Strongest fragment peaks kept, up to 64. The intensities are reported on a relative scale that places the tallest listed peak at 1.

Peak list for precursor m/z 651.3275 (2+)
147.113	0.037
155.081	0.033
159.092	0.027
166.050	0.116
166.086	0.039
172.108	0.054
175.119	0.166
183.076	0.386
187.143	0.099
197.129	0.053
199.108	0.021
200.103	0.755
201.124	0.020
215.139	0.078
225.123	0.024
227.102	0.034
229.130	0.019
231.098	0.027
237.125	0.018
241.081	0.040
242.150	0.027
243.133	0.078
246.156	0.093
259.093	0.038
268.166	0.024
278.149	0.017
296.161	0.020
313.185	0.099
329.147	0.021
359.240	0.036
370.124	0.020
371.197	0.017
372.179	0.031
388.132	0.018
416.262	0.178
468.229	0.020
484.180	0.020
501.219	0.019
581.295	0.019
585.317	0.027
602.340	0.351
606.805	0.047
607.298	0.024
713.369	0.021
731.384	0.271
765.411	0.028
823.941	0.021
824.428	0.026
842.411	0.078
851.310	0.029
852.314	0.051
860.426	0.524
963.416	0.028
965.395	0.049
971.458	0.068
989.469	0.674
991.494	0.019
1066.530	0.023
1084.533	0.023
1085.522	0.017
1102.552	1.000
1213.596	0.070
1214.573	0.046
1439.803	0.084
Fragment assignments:
y1 +R: 175.119
y2 +A: 246.156
y3 +L: 359.240
y4 +G: 416.262
y5 +W: 602.340
y6 +E: 731.384
y7 +E: 860.426
y8 +E: 989.469
y9 +L: 1102.552
b2 +AQ: 200.103
b3 +L: 313.185
y2-NH3: 229.130
y5-NH3: 585.317
y6-H2O: 713.369
y7-H2O: 842.411
y8-H2O: 971.458
y9-H2O: 1084.533
y9-NH3: 1085.522
y10-H2O(2+): 606.805
y10-NH3(2+): 607.298
b2-NH3: 183.076
b3-NH3: 296.161
a2: 172.108
LE-CO internal: 215.139
LE-H2O internal: 225.123
EE-CO internal: 231.098
EE-H2O internal: 241.081
QL internal: 242.150
LE internal: 243.133
EE internal: 259.093
EEE-H2O internal: 370.124
LEE internal: 372.179
EEE internal: 388.132
LEEE internal: 501.219
Imm-W: 159.092
Top candidate: AQLEEEWGLAR 99%
Formula: C57H88N16O19; Calculated monoisotopic mass: 1300.6412 Da; Mass error: -0.6 ppm; Bond coverage: 9 of 10; Observed mass: 1300.640 Da; Termini: one end was not made by the enzyme

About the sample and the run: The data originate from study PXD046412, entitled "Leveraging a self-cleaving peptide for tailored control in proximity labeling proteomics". The sample was obtained from Homo sapiens. Conditions of this sample: material: cells; extract: streptavidin pull-down of biotinylated proteins. Proteins were subjected to digestion with trypsin. Spectra were acquired on Q Exactive HF. Fragment peaks have been charge-reduced to 1+ wherever their charge could be determined.